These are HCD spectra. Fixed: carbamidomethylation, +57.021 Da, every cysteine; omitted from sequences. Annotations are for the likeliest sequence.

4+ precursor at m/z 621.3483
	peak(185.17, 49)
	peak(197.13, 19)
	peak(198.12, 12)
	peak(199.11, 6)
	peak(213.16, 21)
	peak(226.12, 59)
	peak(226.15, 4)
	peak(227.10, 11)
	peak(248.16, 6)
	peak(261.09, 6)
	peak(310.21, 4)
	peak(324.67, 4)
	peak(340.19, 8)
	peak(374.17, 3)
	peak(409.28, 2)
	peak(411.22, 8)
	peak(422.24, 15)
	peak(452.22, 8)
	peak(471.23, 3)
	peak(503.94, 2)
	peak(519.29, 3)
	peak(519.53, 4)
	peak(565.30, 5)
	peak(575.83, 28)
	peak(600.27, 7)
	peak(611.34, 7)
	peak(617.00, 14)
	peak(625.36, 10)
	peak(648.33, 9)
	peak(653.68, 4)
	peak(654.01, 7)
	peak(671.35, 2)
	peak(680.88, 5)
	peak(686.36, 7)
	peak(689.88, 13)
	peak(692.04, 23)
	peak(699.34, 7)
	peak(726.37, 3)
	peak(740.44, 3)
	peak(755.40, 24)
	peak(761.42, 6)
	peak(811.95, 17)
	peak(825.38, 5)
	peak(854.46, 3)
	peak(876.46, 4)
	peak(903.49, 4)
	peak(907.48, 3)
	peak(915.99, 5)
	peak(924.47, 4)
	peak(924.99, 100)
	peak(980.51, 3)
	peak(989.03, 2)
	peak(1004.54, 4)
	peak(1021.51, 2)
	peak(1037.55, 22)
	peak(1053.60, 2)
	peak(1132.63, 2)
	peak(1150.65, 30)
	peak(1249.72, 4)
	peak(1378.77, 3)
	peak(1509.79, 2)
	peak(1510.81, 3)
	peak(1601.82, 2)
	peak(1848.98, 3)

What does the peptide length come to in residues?
22 residues in total.

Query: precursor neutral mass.
Computed: 2481.364 Da. Method: (m/z − 1.00728) × 4.

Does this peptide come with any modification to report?
No, none.

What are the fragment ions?
248.16 y2 +TK; 411.22 y3 +Y; 611.34 y5 +TV; 726.37 y6 +D; 854.46 y7 +K; 1053.60 y9 +KA; 1150.65 y10 +P; 575.83 y10^2; 1249.72 y11 +V; 625.36 y11^2; 1378.77 y12 +E; 689.88 y12^2; 1509.79 y13 +M; 755.40 y13^2; 503.94 y13^3; 811.95 y14^2 +I; 876.46 y15^2 +E; 1848.98 y16 +P; 924.99 y16^2; 617.00 y16^3; 989.03 y17^2 +Q; 1037.55 y18^2 +P; 692.04 y18^3; 213.16 b2 +VL; 310.21 b3 +P; 409.28 b4 +V; 1132.63 y10-18; 680.88 y12-18^2; 915.99 y16-18^2; 980.51 y17-17^2; 185.17 a2; 197.13 internal PV; 198.12 internal PQ-28; 199.11 internal PE-28; 226.12 internal PQ; 227.10 internal PE; 261.09 internal ME; 340.19 internal PEI; 374.17 internal EIM; 422.24 internal PVPQ; 452.22 internal PQPE; 471.23 internal PEIM; 565.30 internal PQPEI; 600.27 internal PEIME; 648.33 internal PVPQPE; 699.34 internal PEIMEV

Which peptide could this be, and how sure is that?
{"VLPVPQPEIMEVPKAKDTVYTK": "99%"}

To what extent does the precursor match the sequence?
Calculation gives m/z 621.3461, hence an error of +3.5 ppm.

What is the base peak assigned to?
At m/z 924.99: y16^2, corresponding to the last 16 residues (PEIMEVPKAKDTVYTK), charge 2+.

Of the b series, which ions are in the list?
b2, b3 and b4.